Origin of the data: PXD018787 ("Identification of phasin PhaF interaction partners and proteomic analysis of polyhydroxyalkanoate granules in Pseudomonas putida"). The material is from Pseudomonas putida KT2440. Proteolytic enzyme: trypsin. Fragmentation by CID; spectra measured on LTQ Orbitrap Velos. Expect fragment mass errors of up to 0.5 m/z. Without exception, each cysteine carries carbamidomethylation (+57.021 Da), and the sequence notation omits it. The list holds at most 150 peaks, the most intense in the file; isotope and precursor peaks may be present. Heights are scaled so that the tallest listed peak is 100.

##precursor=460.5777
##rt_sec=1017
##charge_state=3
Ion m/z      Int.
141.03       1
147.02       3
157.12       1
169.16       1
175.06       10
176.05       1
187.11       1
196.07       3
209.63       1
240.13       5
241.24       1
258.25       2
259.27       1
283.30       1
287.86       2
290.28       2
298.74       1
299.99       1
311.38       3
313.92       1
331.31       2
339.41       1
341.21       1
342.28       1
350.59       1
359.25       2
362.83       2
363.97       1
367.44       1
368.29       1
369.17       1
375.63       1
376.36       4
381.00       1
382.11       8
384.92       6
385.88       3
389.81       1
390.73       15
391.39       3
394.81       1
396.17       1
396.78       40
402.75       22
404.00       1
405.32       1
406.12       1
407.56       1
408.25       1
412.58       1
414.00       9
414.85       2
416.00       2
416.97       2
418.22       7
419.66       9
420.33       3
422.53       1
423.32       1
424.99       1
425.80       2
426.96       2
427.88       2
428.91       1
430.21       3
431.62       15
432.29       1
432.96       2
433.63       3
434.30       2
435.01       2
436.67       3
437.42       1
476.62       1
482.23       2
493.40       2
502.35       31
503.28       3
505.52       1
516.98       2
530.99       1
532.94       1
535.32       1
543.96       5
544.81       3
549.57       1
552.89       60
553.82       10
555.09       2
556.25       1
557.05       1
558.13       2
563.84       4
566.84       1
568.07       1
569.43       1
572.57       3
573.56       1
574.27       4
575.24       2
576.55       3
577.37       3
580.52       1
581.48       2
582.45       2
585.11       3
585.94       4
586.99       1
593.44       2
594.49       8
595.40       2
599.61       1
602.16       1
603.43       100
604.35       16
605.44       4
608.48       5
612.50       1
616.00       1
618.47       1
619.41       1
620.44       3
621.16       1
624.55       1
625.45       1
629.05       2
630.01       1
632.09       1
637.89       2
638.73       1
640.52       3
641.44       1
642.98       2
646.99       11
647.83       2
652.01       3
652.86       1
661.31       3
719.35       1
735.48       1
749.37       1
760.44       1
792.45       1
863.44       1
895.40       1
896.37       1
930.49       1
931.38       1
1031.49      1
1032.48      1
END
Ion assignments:
* 147.02 = a2
* 175.06 = y1 or b2
* 290.28 = y2
* 396.78 = y11-H2O 3+ or b12-H2O 3+
* 402.75 = y11 3+ or b12 3+
* 418.22 = y3
* 431.62 = y12 3+
* 502.35 = y9 2+
* 552.89 = y10 2+
* 574.27 = y5
* 575.24 = y5 isotope
* 603.43 = y11 2+ or b12 2+
* 620.44 = b6
* 646.99 = y12 2+
* 661.31 = y6
Peptide call: SSTTSRVSGVKDR
Probability: 99%
Alternatives: nothing close
Modifications: none
Molecular formula: C54H98N20O22
Calculated mass: 1378.7165 Da
Error: -3.8 ppm
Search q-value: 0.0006
Protein match: Polyhydroxyalkanoate granule-associated protein GA2 (PP_5007, Q88D21)
Neutral mass: 1378.711 Da